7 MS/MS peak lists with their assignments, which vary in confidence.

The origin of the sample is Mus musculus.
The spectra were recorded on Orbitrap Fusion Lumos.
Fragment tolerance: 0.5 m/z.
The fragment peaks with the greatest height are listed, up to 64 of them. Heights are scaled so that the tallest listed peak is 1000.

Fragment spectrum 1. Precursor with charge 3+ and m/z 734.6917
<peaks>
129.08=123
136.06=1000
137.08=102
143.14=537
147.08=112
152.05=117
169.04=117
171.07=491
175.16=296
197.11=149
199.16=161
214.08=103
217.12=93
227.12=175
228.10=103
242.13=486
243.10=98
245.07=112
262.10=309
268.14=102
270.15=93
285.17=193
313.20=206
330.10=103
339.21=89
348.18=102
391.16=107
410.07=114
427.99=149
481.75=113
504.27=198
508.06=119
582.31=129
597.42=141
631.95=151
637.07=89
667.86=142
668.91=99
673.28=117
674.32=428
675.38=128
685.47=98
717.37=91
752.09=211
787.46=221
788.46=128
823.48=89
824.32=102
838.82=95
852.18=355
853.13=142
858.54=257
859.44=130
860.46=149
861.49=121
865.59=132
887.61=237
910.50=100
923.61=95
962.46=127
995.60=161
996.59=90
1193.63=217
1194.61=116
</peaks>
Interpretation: AVAAAGGGEGTS(+79.97)PTHALGILTDR
How sure: 0.95
Mods: phosphorylation on S12 | Mass error: +2.5 ppm | Bonds covered: 11 of 22 | Source protein: Protein phosphatase 1 regulatory subunit 3F (Ppp1r3f, Q9JIG4) | Protein positions: 508-530 | Order not fixed by the main ion series: A1-V2, A5-S12, P13-T14, G18-I19, T21-D22
Interpreted peaks:
<peaks>
129.08=123 "?"
136.06=1000 "?"
137.08=102 "?"
143.14=537 "a2"
147.08=112 "?"
152.05=117 "?"
169.04=117 "?"
171.07=491 "b2"
175.16=296 "y1"
197.11=149 "?"
199.16=161 "?"
214.08=103 "a3"
217.12=93 "?"
227.12=175 "?"
228.10=103 "?"
242.13=486 "b3"
243.10=98 "?"
245.07=112 "?"
262.10=309 "?"
268.14=102 "?"
270.15=93 "?"
285.17=193 "a4"
313.20=206 "b4"
330.10=103 "?"
339.21=89 "?"
348.18=102 "?"
391.16=107 "y3"
410.07=114 "?"
427.99=149 "?"
481.75=113 "?"
504.27=198 "y4"
508.06=119 "?"
582.31=129 "?"
597.42=141 "y11^2+"
631.95=151 "y12-H3PO4^2+"
637.07=89 "?"
667.86=142 "?"
668.91=99 "?"
673.28=117 "b15^2+"
674.32=428 "y6"
675.38=128 "y6 isotope"
685.47=98 "?"
717.37=91 "?"
752.09=211 "?"
787.46=221 "y7"
788.46=128 "y7 isotope"
823.48=89 "?"
824.32=102 "y15^2+ or b11-H2O"
838.82=95 "?"
852.18=355 "?"
853.13=142 "?"
858.54=257 "y8"
859.44=130 "y8 isotope"
860.46=149 "?"
861.49=121 "?"
865.59=132 "?"
887.61=237 "?"
910.50=100 "?"
923.61=95 "?"
962.46=127 "?"
995.60=161 "y9"
996.59=90 "y9 isotope"
1193.63=217 "y11"
1194.61=116 "y11 isotope"
</peaks>

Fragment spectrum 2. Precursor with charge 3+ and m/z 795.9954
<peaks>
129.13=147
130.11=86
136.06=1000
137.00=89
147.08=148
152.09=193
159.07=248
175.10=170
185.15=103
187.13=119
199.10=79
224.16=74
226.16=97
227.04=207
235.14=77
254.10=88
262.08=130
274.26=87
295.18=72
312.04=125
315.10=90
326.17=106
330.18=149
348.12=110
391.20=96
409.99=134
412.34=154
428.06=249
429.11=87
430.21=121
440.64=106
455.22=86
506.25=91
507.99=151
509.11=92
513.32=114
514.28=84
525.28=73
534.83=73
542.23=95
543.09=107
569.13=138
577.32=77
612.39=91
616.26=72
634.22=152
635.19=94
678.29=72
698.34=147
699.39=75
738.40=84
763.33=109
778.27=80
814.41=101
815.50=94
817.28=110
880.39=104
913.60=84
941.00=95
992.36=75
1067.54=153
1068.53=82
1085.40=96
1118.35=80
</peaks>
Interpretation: SVQPEVELSGGSGS(+79.97)GGDEGADESR
How sure: 0.50
Alternative assignments: SVQPEVELS(+79.97)GGSGSGGDEGADESR (0.30); SVQPEVELSGGS(+79.97)GSGGDEGADESR (0.20)
Localization is not certain.
Source protein: Neuron navigator 1 (Nav1, Q8CH77) | Protein positions: 8-31
Interpreted peaks, taking the likeliest candidate:
<peaks>
129.13=147 "?"
130.11=86 "?"
136.06=1000 "?"
137.00=89 "?"
147.08=148 "?"
152.09=193 "?"
159.07=248 "a2"
175.10=170 "y1"
185.15=103 "?"
187.13=119 "b2"
199.10=79 "?"
224.16=74 "?"
226.16=97 "?"
227.04=207 "?"
235.14=77 "?"
254.10=88 "?"
262.08=130 "y2"
274.26=87 "?"
295.18=72 "?"
312.04=125 "?"
315.10=90 "b3"
326.17=106 "?"
330.18=149 "?"
348.12=110 "?"
391.20=96 "y3"
409.99=134 "?"
412.34=154 "b4"
428.06=249 "?"
429.11=87 "?"
430.21=121 "?"
440.64=106 "?"
455.22=86 "?"
506.25=91 "y4"
507.99=151 "?"
509.11=92 "?"
513.32=114 "?"
514.28=84 "?"
525.28=73 "?"
534.83=73 "?"
542.23=95 "?"
543.09=107 "?"
569.13=138 "?"
577.32=77 "y5"
612.39=91 "?"
616.26=72 "y6-H2O"
634.22=152 "y6"
635.19=94 "?"
678.29=72 "?"
698.34=147 "?"
699.39=75 "?"
738.40=84 "?"
763.33=109 "y7"
778.27=80 "?"
814.41=101 "?"
815.50=94 "?"
817.28=110 "?"
880.39=104 "?"
913.60=84 "?"
941.00=95 "b20^2+"
992.36=75 "y10"
1067.54=153 "?"
1068.53=82 "?"
1085.40=96 "?"
1118.35=80 "?"
</peaks>

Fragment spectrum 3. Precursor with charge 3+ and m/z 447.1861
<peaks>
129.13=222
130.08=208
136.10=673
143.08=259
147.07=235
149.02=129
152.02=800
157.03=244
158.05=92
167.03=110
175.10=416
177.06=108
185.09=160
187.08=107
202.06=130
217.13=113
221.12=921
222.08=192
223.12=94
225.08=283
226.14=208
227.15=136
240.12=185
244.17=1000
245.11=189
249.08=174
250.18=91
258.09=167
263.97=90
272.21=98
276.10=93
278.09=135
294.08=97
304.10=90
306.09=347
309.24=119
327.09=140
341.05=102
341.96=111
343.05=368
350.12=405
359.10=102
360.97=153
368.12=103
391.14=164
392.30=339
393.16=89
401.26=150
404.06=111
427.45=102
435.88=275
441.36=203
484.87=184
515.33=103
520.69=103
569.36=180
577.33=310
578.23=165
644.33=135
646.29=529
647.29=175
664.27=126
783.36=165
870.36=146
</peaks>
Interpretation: SNGLS(+79.97)HSWSER
How sure: 0.65
Alternative assignments: SNGLSHS(+79.97)WSER (0.35)
Localization is not certain.
Source protein: Disintegrin and metalloproteinase domain-containing protein 22 (Adam22, Q9R1V6) | Protein positions: 802-812
Interpreted peaks, taking the likeliest candidate:
<peaks>
129.13=222 "?"
130.08=208 "?"
136.10=673 "?"
143.08=259 "?"
147.07=235 "?"
149.02=129 "?"
152.02=800 "?"
157.03=244 "?"
158.05=92 "?"
167.03=110 "?"
175.10=416 "y1"
177.06=108 "?"
185.09=160 "b2-NH3"
187.08=107 "?"
202.06=130 "b2"
217.13=113 "?"
221.12=921 "b5-H3PO4^2+"
222.08=192 "?"
223.12=94 "?"
225.08=283 "?"
226.14=208 "?"
227.15=136 "?"
240.12=185 "?"
244.17=1000 "?"
245.11=189 "?"
249.08=174 "?"
250.18=91 "?"
258.09=167 "?"
263.97=90 "?"
272.21=98 "?"
276.10=93 "?"
278.09=135 "?"
294.08=97 "?"
304.10=90 "y2"
306.09=347 "?"
309.24=119 "?"
327.09=140 "?"
341.05=102 "?"
341.96=111 "?"
343.05=368 "?"
350.12=405 "?"
359.10=102 "?"
360.97=153 "?"
368.12=103 "?"
391.14=164 "y3"
392.30=339 "?"
393.16=89 "?"
401.26=150 "y6^2+"
404.06=111 "?"
427.45=102 "?"
435.88=275 "y7-H3PO4^2+"
441.36=203 "?"
484.87=184 "y7^2+"
515.33=103 "?"
520.69=103 "?"
569.36=180 "?"
577.33=310 "y4"
578.23=165 "?"
644.33=135 "?"
646.29=529 "?"
647.29=175 "?"
664.27=126 "y5"
783.36=165 "?"
870.36=146 "y7-H3PO4"
</peaks>

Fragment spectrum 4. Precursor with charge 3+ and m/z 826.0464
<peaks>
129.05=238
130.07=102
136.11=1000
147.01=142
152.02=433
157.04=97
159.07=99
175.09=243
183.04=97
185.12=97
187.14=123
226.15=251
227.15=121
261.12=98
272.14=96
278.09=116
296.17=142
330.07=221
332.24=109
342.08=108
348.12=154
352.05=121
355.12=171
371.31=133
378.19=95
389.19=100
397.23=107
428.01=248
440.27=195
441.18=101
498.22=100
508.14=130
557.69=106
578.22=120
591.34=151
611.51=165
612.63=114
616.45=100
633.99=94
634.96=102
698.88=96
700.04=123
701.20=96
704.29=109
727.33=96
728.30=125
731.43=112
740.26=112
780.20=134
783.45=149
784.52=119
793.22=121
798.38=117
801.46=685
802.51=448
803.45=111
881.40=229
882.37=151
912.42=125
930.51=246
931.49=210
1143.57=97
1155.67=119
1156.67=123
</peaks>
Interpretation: unassigned

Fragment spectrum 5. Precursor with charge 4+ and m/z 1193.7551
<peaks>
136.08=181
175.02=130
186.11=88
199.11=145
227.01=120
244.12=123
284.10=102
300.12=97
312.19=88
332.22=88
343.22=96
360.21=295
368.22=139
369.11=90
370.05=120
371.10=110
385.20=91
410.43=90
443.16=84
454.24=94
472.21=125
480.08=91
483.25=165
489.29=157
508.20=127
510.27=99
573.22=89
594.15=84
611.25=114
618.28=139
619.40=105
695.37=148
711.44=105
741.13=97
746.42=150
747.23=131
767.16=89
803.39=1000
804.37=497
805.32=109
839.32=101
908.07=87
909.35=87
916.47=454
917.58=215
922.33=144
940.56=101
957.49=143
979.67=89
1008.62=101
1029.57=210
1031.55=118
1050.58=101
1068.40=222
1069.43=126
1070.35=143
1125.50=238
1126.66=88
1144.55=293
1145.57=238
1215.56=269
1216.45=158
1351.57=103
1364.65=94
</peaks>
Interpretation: not identified

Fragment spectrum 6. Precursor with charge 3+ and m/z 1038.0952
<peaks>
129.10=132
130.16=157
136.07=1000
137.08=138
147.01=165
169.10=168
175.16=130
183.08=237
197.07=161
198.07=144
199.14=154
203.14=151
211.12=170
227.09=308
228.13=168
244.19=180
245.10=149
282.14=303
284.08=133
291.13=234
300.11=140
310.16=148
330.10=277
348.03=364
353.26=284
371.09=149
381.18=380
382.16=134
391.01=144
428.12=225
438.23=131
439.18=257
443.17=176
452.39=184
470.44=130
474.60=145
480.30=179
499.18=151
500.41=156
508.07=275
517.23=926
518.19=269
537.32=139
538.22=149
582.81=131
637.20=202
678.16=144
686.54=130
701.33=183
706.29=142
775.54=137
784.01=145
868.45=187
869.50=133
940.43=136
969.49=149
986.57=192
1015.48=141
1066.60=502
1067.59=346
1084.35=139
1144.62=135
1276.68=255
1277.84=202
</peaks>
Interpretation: none found

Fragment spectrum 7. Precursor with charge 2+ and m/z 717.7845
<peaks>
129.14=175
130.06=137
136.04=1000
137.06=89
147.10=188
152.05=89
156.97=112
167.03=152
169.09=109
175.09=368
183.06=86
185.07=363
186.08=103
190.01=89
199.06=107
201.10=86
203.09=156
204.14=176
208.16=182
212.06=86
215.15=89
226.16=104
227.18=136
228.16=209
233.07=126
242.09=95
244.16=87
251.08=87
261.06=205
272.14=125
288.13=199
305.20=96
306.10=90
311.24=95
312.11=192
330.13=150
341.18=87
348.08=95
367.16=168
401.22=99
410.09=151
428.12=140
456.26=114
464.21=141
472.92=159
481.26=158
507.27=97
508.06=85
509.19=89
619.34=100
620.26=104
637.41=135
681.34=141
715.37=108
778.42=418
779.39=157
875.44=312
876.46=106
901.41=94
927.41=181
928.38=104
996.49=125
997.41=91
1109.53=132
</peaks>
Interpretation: DSCSS(+79.97)PPSLNYGK
How sure: 0.85
Alternative assignments: DSCS(+79.97)SPPSLNYGK (0.15)
Localization is not certain.
Mods: phosphorylation on S5 | Mass error: +0.7 ppm | Bonds covered: 9 of 12 | Source protein: Protein Shroom2 (Shroom2, A2ALU4) | Protein positions: 1161-1173 | Order not fixed by the main ion series: D1-S2, S4-S5, S8-L9
Interpreted peaks, taking the likeliest candidate:
<peaks>
129.14=175 "y1-H2O"
130.06=137 "?"
136.04=1000 "immonium Y"
137.06=89 "?"
147.10=188 "y1"
152.05=89 "?"
156.97=112 "?"
167.03=152 "?"
169.09=109 "?"
175.09=368 "a2"
183.06=86 "?"
185.07=363 "b2-H2O"
186.08=103 "?"
190.01=89 "?"
199.06=107 "?"
201.10=86 "?"
203.09=156 "b2"
204.14=176 "y2"
208.16=182 "?"
212.06=86 "?"
215.15=89 "?"
226.16=104 "?"
227.18=136 "?"
228.16=209 "?"
233.07=126 "?"
242.09=95 "?"
244.16=87 "?"
251.08=87 "?"
261.06=205 "?"
272.14=125 "?"
288.13=199 "b3-H2O"
305.20=96 "?"
306.10=90 "b3"
311.24=95 "?"
312.11=192 "?"
330.13=150 "?"
341.18=87 "y6^2+"
348.08=95 "?"
367.16=168 "y3"
401.22=99 "?"
410.09=151 "?"
428.12=140 "?"
456.26=114 "?"
464.21=141 "y4-NH3"
472.92=159 "y9-H3PO4^2+"
481.26=158 "y4"
507.27=97 "?"
508.06=85 "?"
509.19=89 "?"
619.34=100 "?"
620.26=104 "?"
637.41=135 "?"
681.34=141 "y6"
715.37=108 "?"
778.42=418 "y7"
779.39=157 "y7 isotope"
875.44=312 "y8"
876.46=106 "y8 isotope"
901.41=94 "?"
927.41=181 "?"
928.38=104 "?"
996.49=125 "?"
997.41=91 "?"
1109.53=132 "?"
</peaks>